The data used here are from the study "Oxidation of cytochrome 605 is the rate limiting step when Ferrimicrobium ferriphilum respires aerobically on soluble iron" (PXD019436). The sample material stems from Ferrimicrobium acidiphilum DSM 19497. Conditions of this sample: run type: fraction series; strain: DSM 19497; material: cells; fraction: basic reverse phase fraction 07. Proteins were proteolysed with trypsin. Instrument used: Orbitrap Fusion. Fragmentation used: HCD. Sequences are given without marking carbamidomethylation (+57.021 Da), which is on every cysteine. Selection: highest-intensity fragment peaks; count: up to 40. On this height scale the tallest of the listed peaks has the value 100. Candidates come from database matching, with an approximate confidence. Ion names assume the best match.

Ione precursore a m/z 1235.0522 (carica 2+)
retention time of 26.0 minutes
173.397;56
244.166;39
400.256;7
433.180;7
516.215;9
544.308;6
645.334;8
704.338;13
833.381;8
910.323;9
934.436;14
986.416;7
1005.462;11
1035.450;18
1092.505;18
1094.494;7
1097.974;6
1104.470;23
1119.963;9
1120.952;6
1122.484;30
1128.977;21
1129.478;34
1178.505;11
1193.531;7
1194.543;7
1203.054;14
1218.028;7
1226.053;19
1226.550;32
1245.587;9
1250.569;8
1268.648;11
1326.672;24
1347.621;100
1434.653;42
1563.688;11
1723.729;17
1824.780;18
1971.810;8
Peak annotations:
244.166	y2 +PK
400.256	y4 +GV
544.308	y6 +GS
704.338	y7 +C
833.381	y8 +E
934.436	y9 +T
1005.462	y10 +A
1092.505	y11 +S
1193.531	y12 +T
1250.569	y13 +G
1347.621	y14 +P
1434.653	y15 +S
1563.688	y16 +E
1723.729	y17 +C
1824.780	y18 +T
1971.810	y19 +M(+15.99)
986.416	y19++
1128.977	y22++ +N(+0.98)GI
1178.505	y23++ +V
645.334	b6
1035.450	b9 +TCE
1122.484	b10 +S
1119.963	y22-H2O++
1104.470	b10-H2O
1094.494	a10
1203.054	prec-CH4SO++
1226.053	prec-H2O++
1226.550	prec-NH3++
1129.478	y22++ isotope
1194.543	y12 isotope
Leading candidate: IVN(+0.98)GIM(+15.99)TCESPGTSATECGSGVPK - 95%
Explained intensity: 80%; Bonds covered: 18 of 23; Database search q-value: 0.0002; Protein match: Bacterial extracellular solute-binding protein (FEAC_09250, A0A0D8FVB3); Protein positions: 421-444; Taxon: Ferrimicrobium acidiphilum; Neutral mass: 2468.090 Da; Stretches of unproven order: N3-I5, G19-S20, G21-V22, P23-K24